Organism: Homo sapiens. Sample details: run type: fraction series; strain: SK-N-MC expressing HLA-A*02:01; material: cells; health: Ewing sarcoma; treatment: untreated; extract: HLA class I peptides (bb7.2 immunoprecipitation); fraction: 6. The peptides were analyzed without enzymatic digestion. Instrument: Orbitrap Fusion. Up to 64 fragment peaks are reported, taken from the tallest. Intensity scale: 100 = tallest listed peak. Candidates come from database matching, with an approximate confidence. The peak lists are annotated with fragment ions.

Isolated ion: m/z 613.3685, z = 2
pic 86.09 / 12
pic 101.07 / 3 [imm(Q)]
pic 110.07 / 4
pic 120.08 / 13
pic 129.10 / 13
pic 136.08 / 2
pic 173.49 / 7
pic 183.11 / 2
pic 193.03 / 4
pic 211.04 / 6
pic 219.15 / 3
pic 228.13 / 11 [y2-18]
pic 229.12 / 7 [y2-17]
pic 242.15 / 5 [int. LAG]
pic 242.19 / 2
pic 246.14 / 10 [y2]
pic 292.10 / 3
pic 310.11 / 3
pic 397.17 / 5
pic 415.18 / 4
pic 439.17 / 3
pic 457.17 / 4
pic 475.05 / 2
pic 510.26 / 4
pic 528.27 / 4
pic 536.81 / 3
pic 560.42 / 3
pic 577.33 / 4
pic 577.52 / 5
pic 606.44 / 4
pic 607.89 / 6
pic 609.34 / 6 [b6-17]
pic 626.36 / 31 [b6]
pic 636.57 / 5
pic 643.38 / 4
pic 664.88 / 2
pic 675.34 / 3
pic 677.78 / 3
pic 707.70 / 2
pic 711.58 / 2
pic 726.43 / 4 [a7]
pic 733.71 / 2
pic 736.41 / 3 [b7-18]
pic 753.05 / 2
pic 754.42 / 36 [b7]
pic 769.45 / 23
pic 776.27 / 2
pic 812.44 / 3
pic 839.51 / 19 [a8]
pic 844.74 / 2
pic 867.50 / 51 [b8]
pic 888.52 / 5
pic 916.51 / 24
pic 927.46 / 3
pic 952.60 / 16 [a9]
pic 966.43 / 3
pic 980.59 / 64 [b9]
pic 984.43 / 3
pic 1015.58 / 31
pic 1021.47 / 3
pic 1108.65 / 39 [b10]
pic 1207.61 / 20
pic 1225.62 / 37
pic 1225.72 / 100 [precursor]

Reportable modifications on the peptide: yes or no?
No reportable modification.

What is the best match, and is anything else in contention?
RLLAGDQILQV
Estimated probability: 98%
Other contenders: none

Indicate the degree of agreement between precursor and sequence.
The calculated m/z equals 613.3668; accordingly, the error equals +2.8 ppm.

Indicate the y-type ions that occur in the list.
y2.